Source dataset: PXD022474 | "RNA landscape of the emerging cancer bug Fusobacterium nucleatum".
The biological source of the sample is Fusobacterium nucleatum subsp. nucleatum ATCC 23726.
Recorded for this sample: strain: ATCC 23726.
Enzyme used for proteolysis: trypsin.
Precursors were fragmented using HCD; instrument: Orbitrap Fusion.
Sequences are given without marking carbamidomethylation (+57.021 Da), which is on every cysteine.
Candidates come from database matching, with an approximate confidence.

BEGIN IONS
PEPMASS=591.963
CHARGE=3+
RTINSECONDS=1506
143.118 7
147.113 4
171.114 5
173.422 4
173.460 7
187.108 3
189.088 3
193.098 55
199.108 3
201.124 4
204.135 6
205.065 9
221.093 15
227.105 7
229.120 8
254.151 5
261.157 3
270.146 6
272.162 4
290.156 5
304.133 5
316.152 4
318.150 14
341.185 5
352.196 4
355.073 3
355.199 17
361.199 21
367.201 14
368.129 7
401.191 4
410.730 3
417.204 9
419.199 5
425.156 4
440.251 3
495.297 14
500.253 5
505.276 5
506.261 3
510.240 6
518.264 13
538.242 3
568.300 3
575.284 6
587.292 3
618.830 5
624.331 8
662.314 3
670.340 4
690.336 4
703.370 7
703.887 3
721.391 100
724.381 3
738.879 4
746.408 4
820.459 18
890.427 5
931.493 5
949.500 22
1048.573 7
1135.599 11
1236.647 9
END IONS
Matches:
- GYM(+15.99)GITSVEVPEKYGK: 99%
Modifications: oxidation on M3
Elemental formula: C79H124N18O26S
Backbone bonds with an ion: 14 of 15
Species: Fusobacterium nucleatum
Residues whose order the peaks leave open: G1-Y2
Fragment ions:
147.113,y1
204.135,y2
367.201,y3
495.297,y4
624.331,y5
721.391,y6
361.199,y6++
820.459,y7
410.730,y7++
949.500,y8
1048.573,y9
1135.599,y10
568.300,y10++
1236.647,y11
618.830,y11++
703.887,y13++
221.093,b2
368.129,b3
425.156,b4
538.242,b5
187.108,y2-NH3
703.370,y6-H2O
352.196,y6-H2O++
931.493,y8-H2O
304.133,b3-CH4SO
575.284,b6-CH4SO
662.314,b7-CH4SO
890.427,b9-CH4SO
193.098,a2
510.240,a5
143.118,int. GI-CO
171.114,int. GI
189.088,int. TS
199.108,int. PE-CO
201.124,int. VE-CO
205.065,int. M(+15.99)G
227.105,int. PE
229.120,int. VE
254.151,int. GIT-H2O
272.162,int. GIT
316.152,int. SVE
318.150,int. M(+15.99)GI
355.199,int. PEK
419.199,int. M(+15.99)GIT
518.264,int. PEKY